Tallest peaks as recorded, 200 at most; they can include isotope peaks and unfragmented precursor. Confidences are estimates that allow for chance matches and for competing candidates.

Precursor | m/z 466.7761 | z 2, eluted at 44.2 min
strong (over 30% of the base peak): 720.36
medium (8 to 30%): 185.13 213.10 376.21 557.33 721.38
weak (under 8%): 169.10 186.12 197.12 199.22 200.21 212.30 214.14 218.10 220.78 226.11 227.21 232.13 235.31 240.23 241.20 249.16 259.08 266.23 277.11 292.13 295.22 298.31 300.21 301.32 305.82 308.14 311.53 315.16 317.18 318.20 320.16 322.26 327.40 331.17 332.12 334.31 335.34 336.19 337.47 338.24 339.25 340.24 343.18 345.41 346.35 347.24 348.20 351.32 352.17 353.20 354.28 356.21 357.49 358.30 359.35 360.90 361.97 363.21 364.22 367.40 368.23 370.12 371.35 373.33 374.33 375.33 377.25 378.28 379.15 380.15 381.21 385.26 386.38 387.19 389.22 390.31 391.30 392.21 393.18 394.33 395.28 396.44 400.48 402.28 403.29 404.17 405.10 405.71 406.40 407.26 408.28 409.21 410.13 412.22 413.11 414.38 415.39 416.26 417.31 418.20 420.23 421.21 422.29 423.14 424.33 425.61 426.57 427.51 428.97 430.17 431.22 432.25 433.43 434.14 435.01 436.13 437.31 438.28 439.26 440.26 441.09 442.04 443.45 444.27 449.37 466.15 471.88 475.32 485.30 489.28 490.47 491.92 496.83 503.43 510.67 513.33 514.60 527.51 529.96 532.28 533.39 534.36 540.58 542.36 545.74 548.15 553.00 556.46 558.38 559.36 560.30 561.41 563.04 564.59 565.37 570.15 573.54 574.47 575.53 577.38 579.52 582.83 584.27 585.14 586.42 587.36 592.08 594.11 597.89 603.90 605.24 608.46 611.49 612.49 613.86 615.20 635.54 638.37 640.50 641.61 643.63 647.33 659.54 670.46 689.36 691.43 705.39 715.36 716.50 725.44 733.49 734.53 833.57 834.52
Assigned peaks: y2 218.10, y4 444.27, y5 557.33, y6 720.36, y7 833.57, y7²⁺ 417.31, b2 213.10, b3 376.21, b4 489.28, b6 715.36, a2 185.13, b3 iso1 377.25, b6 iso1 716.50, y6 iso1 721.38, y7 iso1 834.52
Suggested sequence: VLYIPEAK
ID confidence: 0.99
Formula: C45H73N9O12
Intensity explained: 47%
Cleavages seen: 5 of 7
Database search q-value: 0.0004
Protein: Retrotransposon hot spot (RHS) protein (TCDM_06700, V5BBB7)
Protein positions: 802-809
Taxon: Trypanosoma cruzi
Precursor neutral mass: 931.538 Da

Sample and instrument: Organism: Trypanosoma cruzi Dm28c. The study looks for protein interactors of the mRNA export factors TcSub2 and TceIF4AIII in Trypanosoma cruzi, to find new parts of the trypanosome mRNA maturation and export machinery. Each bait purification is paired with a wild-type control purification. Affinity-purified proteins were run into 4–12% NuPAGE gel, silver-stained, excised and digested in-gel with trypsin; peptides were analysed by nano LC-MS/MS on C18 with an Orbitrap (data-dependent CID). Recorded for this sample: strain: Dm28c; genotype: wild type. Protease for the digest: trypsin. Recorded on LTQ Orbitrap XL ETD. Fragment tolerance: 0.5 m/z.